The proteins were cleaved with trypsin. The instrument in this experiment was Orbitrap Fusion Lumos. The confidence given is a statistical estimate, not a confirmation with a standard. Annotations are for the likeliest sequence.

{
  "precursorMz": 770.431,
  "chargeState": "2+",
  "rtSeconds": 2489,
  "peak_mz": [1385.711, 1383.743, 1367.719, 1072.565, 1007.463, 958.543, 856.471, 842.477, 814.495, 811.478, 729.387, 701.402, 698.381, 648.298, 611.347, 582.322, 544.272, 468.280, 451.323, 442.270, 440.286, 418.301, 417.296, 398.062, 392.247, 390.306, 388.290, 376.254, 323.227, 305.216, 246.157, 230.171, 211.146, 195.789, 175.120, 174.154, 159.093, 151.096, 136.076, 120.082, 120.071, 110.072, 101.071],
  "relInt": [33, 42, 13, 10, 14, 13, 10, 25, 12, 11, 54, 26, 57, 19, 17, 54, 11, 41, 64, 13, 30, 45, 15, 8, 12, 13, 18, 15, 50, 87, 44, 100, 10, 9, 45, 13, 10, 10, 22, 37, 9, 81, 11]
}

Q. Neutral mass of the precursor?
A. By the relation M = (m/z − 1.00728) × 2, M is 1538.847 Da.

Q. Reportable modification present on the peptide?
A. Yes, the peptide has a TMTpro tag on the N-terminus, carbamidomethylation on C6 and a TMTpro tag on K7.

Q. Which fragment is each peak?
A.
451.323  y1
611.347  y2
698.381  y3
811.478  y4
958.543  y5
1072.565  y6
468.280  b1
582.322  b2
729.387  b3
842.477  b4
440.286  a1
701.402  a3
120.082  F immonium
136.076  Y immonium
305.216  intact tag

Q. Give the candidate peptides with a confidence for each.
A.
* (+304.21)-YNFLSC(+57.02)K(+304.21)	0.99

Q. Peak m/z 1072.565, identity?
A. The peak at m/z 1072.565 is the ion y6, which here means the last 6 residues (NFLSCK), charge 1+.

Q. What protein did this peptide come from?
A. Palmitoyl thioesterase CPT1C (Cpt1c, Q8BGD5), residues 779 to 785.

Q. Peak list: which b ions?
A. b1, b2, b3 and b4.

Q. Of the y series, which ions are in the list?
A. y1, y2, y3, y4, y5 and y6.